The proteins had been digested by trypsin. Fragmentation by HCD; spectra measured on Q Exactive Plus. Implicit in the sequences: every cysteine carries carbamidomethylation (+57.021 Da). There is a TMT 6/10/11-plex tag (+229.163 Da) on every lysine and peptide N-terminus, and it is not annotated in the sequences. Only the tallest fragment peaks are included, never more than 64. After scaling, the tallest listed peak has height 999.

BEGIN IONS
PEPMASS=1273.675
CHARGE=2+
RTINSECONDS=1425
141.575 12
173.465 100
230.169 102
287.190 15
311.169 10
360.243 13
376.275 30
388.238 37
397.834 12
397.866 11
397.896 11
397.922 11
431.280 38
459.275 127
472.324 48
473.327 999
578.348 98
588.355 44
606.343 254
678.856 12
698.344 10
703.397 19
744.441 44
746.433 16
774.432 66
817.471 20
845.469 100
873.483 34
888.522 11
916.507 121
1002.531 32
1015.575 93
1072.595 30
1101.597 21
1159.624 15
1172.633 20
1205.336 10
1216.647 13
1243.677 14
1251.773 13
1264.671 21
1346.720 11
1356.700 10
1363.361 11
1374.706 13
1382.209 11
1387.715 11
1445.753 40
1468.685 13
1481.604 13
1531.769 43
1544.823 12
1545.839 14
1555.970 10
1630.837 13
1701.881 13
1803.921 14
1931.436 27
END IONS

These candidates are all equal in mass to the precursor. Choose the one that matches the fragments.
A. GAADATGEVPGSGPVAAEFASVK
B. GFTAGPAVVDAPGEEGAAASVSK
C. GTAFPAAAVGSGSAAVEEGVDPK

C

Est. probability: 99%
Assigned peaks:
y1: 376.275
y2: 473.327
y3: 588.355
y5: 744.441
y6: 873.483
y7: 1002.531
y8: 1101.597
y9: 1172.633
y10: 1243.677
y12: 1387.715
y14: 1531.769
y15: 1630.837
y16: 1701.881
b1: 287.190
b2: 388.238
b3: 459.275
b4: 606.343
b5: 703.397
b6: 774.432
b7: 845.469
b8: 916.507
b9: 1015.575
b10: 1072.595
b11: 1159.624
b12: 1216.647
b14: 1374.706
b15: 1445.753
b16: 1544.823
b14-H2O: 1356.700
a2: 360.243
a3: 431.280
a4: 578.348
a6: 746.433
a7: 817.471
a14: 1346.720
parent-H2O++: 1264.671
int(PAAA): 311.169
intact tag: 230.169
b16 M+1: 1545.839